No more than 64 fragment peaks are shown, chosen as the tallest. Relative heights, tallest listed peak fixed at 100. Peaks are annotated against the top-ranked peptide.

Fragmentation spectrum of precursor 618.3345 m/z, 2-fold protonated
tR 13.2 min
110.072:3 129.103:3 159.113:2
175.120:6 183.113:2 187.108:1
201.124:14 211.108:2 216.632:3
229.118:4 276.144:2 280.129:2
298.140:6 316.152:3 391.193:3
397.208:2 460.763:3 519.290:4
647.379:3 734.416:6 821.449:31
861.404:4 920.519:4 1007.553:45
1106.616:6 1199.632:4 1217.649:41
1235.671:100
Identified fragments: 175.120 y1, 391.193 y3, 519.290 y4, 647.379 y5, 734.416 y6, 821.449 y7, 920.519 y8, 460.763 y8++, 1007.553 y9, 1106.616 y10, 229.118 b2, 316.152 b3, 211.108 b2-H2O, 298.140 b3-H2O, 397.208 b4-H2O, 201.124 a2, 159.113 VS-CO internal, 187.108 VS internal
Proposed peptides:
#1 EVSVSSKKSER (0.99)
Modified residues: none; Formula: C50H90N16O20; Precursor error: +2.2 ppm; From protein: Histone-lysine N-methyltransferase NSD2 (NSD2, O96028); Protein's organism: Homo sapiens; Measured neutral mass: 1234.654 Da; Order taken from the database: S9-E10

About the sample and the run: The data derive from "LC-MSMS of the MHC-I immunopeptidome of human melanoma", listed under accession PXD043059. Species: Homo sapiens. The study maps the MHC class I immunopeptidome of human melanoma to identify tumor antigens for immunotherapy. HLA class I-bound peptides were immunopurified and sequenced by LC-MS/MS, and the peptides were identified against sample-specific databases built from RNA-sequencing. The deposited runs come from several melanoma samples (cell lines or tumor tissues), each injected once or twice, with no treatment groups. Sample details: extract: MHC class I immunoprecipitated peptides. There was no protease digestion in this experiment. Tandem mass spectra were obtained on orbitrap.